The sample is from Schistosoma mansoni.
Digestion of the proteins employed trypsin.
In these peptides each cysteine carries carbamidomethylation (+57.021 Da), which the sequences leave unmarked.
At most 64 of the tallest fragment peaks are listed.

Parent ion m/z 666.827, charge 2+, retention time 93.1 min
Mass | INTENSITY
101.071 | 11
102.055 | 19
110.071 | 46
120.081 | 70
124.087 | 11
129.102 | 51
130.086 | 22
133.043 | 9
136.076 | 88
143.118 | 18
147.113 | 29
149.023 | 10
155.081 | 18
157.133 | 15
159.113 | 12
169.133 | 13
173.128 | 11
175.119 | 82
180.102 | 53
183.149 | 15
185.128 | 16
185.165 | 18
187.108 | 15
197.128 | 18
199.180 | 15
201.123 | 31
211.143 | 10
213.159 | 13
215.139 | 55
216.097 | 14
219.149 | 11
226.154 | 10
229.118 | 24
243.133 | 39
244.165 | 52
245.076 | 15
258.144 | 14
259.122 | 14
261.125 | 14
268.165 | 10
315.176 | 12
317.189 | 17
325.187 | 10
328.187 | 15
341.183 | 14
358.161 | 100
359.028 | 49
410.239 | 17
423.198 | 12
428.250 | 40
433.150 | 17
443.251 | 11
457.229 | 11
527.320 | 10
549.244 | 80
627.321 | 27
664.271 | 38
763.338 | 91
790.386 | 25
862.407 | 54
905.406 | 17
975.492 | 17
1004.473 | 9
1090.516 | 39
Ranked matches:
- IEDLVVDVCDR (very high)
Elemental formula: C55H93N15O21S | Bond coverage: 7 of 10 | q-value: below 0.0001 | Protein's organism: Schistosoma mansoni | Observed mass: 1331.639 Da | Residues the ladder does not order: I1-E2, V8-D10
Assignments: 175.119 -> y1, 549.244 -> y4, 664.271 -> y5, 763.338 -> y6, 862.407 -> y7, 975.492 -> y8, 1090.516 -> y9, 243.133 -> b2, 358.161 -> b3, 433.150 -> y3-NH3, 423.198 -> y7-NH3 2+, 215.139 -> a2, 328.187 -> internal DLV, 457.229 -> internal EDLV, 102.055 -> imm E, 133.043 -> imm C(cam)